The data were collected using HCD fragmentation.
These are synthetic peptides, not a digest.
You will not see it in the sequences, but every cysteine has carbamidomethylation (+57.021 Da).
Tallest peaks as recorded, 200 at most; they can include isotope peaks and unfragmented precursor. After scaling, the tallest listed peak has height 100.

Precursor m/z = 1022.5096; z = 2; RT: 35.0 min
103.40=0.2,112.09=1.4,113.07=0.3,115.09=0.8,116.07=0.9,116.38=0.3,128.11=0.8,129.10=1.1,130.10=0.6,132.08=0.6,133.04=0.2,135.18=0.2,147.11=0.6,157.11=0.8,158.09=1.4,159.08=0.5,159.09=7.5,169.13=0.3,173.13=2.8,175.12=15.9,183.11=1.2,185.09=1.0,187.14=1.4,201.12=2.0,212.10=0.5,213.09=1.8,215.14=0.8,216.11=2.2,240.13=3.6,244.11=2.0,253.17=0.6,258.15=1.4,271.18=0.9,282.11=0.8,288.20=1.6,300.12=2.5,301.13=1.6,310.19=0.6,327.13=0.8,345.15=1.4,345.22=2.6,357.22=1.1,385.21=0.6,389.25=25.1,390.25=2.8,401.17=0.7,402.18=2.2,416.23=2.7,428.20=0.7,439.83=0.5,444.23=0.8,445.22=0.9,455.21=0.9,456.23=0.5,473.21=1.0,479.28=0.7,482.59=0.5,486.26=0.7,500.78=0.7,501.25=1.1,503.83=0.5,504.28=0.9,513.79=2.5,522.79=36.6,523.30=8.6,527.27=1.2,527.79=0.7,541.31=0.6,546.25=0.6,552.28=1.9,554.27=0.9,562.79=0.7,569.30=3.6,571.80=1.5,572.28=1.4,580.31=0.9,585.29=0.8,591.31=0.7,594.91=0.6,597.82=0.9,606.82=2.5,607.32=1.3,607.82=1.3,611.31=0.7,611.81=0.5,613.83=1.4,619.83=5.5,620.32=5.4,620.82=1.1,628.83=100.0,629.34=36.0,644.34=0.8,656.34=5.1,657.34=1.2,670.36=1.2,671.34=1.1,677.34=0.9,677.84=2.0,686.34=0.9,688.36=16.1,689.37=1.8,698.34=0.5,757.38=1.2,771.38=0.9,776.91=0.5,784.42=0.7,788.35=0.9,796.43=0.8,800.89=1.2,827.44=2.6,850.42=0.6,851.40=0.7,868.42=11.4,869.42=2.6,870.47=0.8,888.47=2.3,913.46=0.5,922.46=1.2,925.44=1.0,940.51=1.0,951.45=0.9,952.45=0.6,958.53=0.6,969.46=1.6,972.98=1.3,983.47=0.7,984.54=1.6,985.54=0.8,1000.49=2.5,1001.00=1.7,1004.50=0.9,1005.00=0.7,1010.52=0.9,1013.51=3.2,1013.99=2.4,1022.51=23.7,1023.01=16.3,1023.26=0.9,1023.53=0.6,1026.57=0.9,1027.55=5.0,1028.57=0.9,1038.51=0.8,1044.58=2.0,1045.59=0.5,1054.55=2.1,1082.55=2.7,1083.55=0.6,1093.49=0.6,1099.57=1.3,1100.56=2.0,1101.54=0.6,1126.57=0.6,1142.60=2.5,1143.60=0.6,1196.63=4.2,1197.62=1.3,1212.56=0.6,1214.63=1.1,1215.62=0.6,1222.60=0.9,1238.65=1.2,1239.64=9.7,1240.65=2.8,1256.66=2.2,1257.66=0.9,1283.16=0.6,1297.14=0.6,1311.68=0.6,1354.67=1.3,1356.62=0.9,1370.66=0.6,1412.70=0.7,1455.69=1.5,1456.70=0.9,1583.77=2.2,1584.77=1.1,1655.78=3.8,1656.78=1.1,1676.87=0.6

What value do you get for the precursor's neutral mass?
Evaluating 2 × (m/z − 1.00728) gives 2043.005 Da.

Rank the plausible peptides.
VTGWGATDPDSLRPSDTLR
Confidence: very high

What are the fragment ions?
112.09: immonium R-NH3
157.11: y1-H2O
158.09: y1-NH3
159.08: internal-TG
159.09: immonium W
173.13: a2
175.12: y1
183.11: b2-H2O
185.09: internal-PS
187.14: internal-TL-CO
201.12: b2
213.09: internal-DP
215.14: internal-TL
216.11: internal-GW-CO
240.13: b3-H2O
244.11: internal-GW
258.15: b3
271.18: y2-NH3
282.11: internal-PDS-H2O
288.20: y2
300.12: internal-PDS
301.13: internal-GWG
357.22: internal-SLR
389.25: y3
390.25: y3 isotope
401.17: internal-PSDT
402.18: internal-TGWG
416.23: a4
444.23: b4
486.26: y4-H2O
501.25: b5
504.28: y4
513.79: y9-H2O²⁺
522.79: y9²⁺
523.30: y9²⁺ isotope
554.27: b6-H2O
569.30: internal-PDSLR
571.80: y10-NH3²⁺
572.28: b6
580.31: y10²⁺
591.31: y5
619.83: y11-H2O²⁺
628.83: y11²⁺
629.34: y11²⁺ isotope
670.36: y6-H2O
671.34: y6-NH3
677.34: y12-H2O²⁺
677.84: y12-NH3²⁺
686.34: y12²⁺
688.36: y6
689.37: y6 isotope
788.35: b8
800.89: y15²⁺
827.44: y7-NH3
913.46: y17-H2O²⁺
922.46: y17²⁺
972.98: y18²⁺
1013.51: p-H2O²⁺
1013.99: p-NH3²⁺
1022.51: p²⁺
1023.01: p²⁺ isotope
1026.57: y9-H2O
1027.55: y9-NH3
1028.57: y9-NH3 isotope
1044.58: y9
1238.65: y11-H2O
1239.64: y11-NH3
1240.65: y11-NH3 isotope
1256.66: y11
1257.66: y11 isotope
1354.67: y12-NH3
1583.77: y15-NH3
1584.77: y15-NH3 isotope
1655.78: b16
1656.78: b16 isotope